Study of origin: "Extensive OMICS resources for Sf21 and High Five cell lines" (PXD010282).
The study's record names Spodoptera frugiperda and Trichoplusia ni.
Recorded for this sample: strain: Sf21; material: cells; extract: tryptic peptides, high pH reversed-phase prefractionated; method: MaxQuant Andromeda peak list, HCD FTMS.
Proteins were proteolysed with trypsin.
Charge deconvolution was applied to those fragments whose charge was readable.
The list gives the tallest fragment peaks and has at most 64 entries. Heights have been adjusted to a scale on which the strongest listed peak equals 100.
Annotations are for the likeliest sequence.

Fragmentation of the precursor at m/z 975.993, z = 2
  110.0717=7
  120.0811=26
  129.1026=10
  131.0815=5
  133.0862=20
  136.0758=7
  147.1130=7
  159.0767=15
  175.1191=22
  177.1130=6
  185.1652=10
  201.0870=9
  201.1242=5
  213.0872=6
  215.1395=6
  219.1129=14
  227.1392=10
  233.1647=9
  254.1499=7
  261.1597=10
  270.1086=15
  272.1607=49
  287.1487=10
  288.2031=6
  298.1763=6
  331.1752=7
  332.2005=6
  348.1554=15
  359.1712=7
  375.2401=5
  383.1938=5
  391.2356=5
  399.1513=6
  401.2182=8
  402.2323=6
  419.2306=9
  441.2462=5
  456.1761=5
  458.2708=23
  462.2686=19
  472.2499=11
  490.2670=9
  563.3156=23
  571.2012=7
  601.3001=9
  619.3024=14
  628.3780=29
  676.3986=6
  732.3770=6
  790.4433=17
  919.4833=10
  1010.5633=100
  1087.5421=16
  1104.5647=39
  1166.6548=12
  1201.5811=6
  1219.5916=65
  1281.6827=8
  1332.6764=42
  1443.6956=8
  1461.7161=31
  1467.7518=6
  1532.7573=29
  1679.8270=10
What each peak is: 1219.5916: y11, 272.1607: b3, 1332.6764: y12, 1104.5647: y10, 1461.7161: y13, 1532.7573: y14, 120.0811: Imm-F, 563.3156: y5, 175.1191: y1, 462.2686: y4, 790.4433: y7, 1087.5421: y10-NH3, 348.1554: FAE internal, 159.0767: b2, 219.1129: FA internal, 261.1597: LF internal, 1679.8270: y15, 919.4833: y8, 490.2670: b5, 419.2306: b4, 601.3001: b6-H2O, 233.1647: LF-CO internal, 201.0870: AE internal, 401.2182: b4-H2O, 254.1499: b3-H2O, 676.3986: y6, 1201.5811: y11-H2O, 215.1395: IT internal, 288.2031: y2, 201.1242: SL internal, 131.0815: a2, 391.2356: a4
Assignment: SALFAEIN(deam)QGENITSSLR [almost certain]
Chemical formula: C83H135N23O31 | Calculated monoisotopic mass: 1949.9694 Da | Bond coverage: 14 of 17 | Source protein: Adenylyl cyclase-associated protein (LOC118271515, A0A9R0D7G0) | Organism: Spodoptera frugiperda | Neutral mass: 1949.971 Da